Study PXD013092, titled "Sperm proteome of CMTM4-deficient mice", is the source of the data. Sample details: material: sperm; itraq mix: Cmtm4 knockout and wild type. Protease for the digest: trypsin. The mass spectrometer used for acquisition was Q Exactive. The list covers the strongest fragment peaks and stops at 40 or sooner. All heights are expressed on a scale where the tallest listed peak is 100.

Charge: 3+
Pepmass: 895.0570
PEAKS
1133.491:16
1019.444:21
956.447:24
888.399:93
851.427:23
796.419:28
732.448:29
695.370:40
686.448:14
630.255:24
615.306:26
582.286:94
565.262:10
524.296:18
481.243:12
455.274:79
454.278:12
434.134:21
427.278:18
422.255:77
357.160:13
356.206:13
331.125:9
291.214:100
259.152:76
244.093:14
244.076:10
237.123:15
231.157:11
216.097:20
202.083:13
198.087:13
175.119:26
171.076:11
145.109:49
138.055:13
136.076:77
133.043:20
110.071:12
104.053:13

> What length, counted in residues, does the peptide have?
Residue count: 20.

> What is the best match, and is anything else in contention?
[+144.1021]-NPVC[+57.0215]GTDMNTYSNEC[+57.0215]TLC[+57.0215]MK[+144.1021]
Confidence: 99%
Other candidates: none close

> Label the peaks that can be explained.
y1 at 291.214, y3 at 582.286, b7 at 888.399, b3 at 455.274, y2 at 422.255, Y immonium at 136.076, b1 at 259.152, tag ion at 145.109, y4 at 695.370, y5 at 796.419, b4 at 615.306, y6 at 956.447, int. PVC[+57.0215]GTD at 630.255, int. C[+57.0215]GTD at 434.134, b8 at 1019.444, C(cam) immonium at 133.043, int. NT at 216.097, a3 at 427.278, b9 at 1133.491, int. NE at 244.093, int. PVC[+57.0215] at 357.160, M immonium at 104.053, b2 at 356.206, int. NT-H2O at 198.087, int. SN at 202.083, a1 at 231.157, y3-NH3 at 565.262, int. SNE at 331.125

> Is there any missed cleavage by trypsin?
None present.

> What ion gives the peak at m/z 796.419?
m/z 796.419: y5, the last 5 residues (TLCMK), charge 1+.

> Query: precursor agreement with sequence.
m/z calculated: 895.0559. Resulting error: +1.2 ppm.

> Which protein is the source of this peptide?
Serine protease inhibitor Kazal-type 2 (Spink2, Q8BMY7), residues 51 to 70.